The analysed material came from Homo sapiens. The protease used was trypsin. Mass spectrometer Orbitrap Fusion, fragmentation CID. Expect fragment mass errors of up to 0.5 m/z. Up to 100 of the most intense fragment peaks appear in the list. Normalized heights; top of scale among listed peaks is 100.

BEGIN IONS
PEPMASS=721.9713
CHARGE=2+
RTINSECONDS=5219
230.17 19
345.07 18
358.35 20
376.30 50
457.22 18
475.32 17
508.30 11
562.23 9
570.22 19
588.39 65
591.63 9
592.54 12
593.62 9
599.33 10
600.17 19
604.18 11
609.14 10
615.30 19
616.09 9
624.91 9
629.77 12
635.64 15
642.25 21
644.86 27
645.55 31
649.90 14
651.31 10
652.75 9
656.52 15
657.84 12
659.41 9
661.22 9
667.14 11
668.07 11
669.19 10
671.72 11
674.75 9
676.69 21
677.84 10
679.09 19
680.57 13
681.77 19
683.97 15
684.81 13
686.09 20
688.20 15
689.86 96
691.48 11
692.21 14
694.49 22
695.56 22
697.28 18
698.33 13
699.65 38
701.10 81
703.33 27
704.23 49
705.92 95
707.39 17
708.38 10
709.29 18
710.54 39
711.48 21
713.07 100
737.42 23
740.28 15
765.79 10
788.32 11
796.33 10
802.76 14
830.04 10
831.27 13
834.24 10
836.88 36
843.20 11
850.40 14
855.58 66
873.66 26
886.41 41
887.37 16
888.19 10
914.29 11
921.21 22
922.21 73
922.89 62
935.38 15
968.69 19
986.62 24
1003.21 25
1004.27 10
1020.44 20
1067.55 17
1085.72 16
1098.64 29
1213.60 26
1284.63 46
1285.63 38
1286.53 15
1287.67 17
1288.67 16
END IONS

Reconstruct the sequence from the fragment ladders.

From precursor m/z 721.9713 and charge 2+, the neutral mass comes to 1441.928 Da.

y ladder (C-terminus first), start = water + proton (19.018):
y1 376.30: +357.28 = K(+229.16)
y2 475.32: +99.02 = V
y3 588.39: +113.07 = L/I
y4 703.33: +114.94 = D
y? 873.66: +170.33 = a gap that could be A + V, or G + L/I
y? 986.62: +112.96 = L/I
y? 1085.72: +99.10 = V
Gap from the last y ion to MH+: 357.22 = Q with the terminal +229.16

b series (read from the N-terminus; start 1.007, a proton):
b2 457.22: +456.21 = a gap that could be A + R, or L/I + N, or Q + V, after taking off the terminal +229.16
b? 855.58: +398.36 = a stretch that the mass alone does not identify
b? 968.69: +113.11 = L/I
MH+ - H2O - last b ion: 456.23 = a gap that could be K(+229.16) + V

Sequence with mass gaps: (tmt)-QVL{170.33}DLVK(tmt). Read L as L or I.

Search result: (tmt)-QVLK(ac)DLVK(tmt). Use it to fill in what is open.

Gap 170.33 -> K(ac) (170.106)
Calculated mass 1441.927 Da; observed 1441.928 Da.

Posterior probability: 99%
Fragment assignments: 358.35: b1 or y1-H2O, 376.30: y1, 457.22: b2, 475.32: y2, 588.39: y3, 703.33: y4, 713.07: precursor-H2O^2, 855.58: b5, 873.66: y5, 968.69: b6, 986.62: y6, 1085.72: y7